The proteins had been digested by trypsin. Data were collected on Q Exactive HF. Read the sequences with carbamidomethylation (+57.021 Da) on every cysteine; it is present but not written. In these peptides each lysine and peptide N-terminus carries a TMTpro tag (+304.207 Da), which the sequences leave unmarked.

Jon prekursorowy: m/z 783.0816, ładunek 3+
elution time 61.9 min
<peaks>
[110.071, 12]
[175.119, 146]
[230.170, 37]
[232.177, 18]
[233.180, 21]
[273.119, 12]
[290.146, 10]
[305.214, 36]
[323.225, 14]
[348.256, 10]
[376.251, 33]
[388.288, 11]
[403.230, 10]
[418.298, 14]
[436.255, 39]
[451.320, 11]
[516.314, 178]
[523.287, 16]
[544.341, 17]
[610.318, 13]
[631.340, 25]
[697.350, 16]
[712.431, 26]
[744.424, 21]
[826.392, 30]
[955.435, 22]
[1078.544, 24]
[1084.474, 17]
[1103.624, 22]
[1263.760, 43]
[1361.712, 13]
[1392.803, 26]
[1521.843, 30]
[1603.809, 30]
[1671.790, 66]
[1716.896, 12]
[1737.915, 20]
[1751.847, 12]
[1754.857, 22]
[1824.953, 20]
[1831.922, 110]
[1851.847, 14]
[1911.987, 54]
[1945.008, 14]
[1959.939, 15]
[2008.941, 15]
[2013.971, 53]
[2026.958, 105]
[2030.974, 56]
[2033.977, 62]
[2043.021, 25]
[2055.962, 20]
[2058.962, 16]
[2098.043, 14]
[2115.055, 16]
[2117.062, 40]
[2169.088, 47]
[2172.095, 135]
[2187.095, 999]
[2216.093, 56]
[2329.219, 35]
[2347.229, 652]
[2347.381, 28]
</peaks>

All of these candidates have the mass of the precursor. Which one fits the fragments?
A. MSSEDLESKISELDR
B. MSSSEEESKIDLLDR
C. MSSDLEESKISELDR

B; MSSSEEESKIDLLDR.

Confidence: 99%
Peak assignments: precursor 2347.229 | y4 516.314 | y1 175.119 | b11 1831.922 | y14 1911.987 | y8 1263.760 | b1 436.255 | cleaved tag 305.214 | b5 826.392 | b9 1603.809 | y10 1521.843 | y9 1392.803 | y5 631.340 | b14-NH3^2 1078.544 | b6 955.435 | y6 744.424 | y13 1824.953 | y12 1737.915 | b7 1084.474 | b2 523.287 | b4 697.350 | b12 1945.008 | b3 610.318 | b10 1716.896 | y2-NH3 273.119 | y2 290.146 | y3 403.230